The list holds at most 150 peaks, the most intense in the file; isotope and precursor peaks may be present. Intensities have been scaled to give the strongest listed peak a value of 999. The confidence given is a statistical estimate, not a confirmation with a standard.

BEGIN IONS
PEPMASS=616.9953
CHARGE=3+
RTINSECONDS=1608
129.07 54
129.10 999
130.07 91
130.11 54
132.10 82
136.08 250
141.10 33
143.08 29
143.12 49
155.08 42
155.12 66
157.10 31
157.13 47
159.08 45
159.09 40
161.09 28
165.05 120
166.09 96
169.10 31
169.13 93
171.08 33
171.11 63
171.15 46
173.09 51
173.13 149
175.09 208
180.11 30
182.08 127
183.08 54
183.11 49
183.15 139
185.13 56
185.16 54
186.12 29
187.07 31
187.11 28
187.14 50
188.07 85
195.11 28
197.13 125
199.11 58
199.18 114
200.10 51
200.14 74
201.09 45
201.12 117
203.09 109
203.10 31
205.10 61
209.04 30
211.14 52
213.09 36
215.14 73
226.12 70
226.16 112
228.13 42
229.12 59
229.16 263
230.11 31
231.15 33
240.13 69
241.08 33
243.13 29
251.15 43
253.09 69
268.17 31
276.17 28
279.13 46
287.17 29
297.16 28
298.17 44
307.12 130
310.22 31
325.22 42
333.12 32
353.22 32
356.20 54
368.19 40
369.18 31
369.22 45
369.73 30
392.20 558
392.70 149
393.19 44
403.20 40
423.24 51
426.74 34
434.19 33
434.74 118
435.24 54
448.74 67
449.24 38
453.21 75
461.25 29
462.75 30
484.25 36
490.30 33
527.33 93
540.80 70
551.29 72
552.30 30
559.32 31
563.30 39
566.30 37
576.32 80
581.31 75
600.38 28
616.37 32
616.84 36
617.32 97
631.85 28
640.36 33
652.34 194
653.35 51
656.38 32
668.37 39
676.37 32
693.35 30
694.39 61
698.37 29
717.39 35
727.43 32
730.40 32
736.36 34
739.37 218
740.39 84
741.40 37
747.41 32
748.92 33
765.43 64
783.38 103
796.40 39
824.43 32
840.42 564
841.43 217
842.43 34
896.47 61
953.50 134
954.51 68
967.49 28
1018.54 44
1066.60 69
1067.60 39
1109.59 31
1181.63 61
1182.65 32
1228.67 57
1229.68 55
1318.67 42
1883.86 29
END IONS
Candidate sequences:
1) MAKSIHDLITSTQRTF, almost certain
Precursor error: +4.2 ppm
Bond coverage: 11 of 15
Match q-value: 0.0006
Source protein: Toluene transporter subunit: ATP-binding component of ABC superfamily (yrbF, A0A0K2G874)
Precursor neutral mass: 1847.964 Da
Residues whose order the peaks leave open: M1-A2, K3-I5, R14-T15
Fragment ions: y1 +F = 166.09, y3 +RT = 423.24, y4 +Q = 551.29, y5 +T = 652.34, y6 +S = 739.37, y7 +T = 840.42, y8 +I = 953.50, y9 +L = 1066.60, y10 +D = 1181.63, y11 +H = 1318.67, b2 +MA = 203.09, b6 = 668.37, b7 +D = 783.38, b7++ = 392.20, b8 +L = 896.47, b8++ = 448.74, a2 = 175.09, a6 = 640.36, internal AKS = 287.17, internal SIHD = 453.21, b7++ iso1 = 392.70, b7++ iso2 = 393.19, b8++ iso1 = 449.24, y4 iso1 = 552.30, y5 iso1 = 653.35, y7 iso1 = 841.43, y7 iso2 = 842.43, y8 iso1 = 954.51, y9 iso1 = 1067.60

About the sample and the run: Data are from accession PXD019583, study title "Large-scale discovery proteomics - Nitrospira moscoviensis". Source species: Nitrospira moscoviensis. The sample: strain: M-1; genome: NZ_CP011801.1; material: cells; medium: NOB mineral salts medium with nitrite; setting: membrane bioreactor, steady state; extract: membrane protein fraction (DDM solubilised). The proteins underwent chymotrypsin digestion. Instrument = Q Exactive.